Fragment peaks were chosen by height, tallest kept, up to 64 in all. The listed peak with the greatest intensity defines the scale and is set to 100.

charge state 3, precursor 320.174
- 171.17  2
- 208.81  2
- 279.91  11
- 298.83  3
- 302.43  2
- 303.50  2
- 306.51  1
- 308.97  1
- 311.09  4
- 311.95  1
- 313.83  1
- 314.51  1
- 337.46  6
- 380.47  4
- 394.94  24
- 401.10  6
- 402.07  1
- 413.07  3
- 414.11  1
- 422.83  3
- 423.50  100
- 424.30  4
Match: IGDDINRR (near certain)
Calculated mass: 957.4992 Da; Intensity explained: 81%; Bond coverage: 4 of 7; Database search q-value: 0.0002; Measured neutral mass: 957.500 Da
Peak identities:
- b2, 171.17
- y4++, 279.91
- y5++, 337.46
- y6++, 394.94
- b4, 401.10
- b4 M+1, 402.07
- y7++, 423.50

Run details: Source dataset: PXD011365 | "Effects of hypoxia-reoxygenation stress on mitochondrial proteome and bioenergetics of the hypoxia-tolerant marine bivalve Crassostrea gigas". Sample species: Magallana gigas. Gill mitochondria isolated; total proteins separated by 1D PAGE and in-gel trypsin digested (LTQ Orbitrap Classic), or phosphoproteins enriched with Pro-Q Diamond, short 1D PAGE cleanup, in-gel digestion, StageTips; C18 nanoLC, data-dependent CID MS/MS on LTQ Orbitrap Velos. Digestion enzyme: trypsin. Fragment m/z values are accurate only to about 0.5.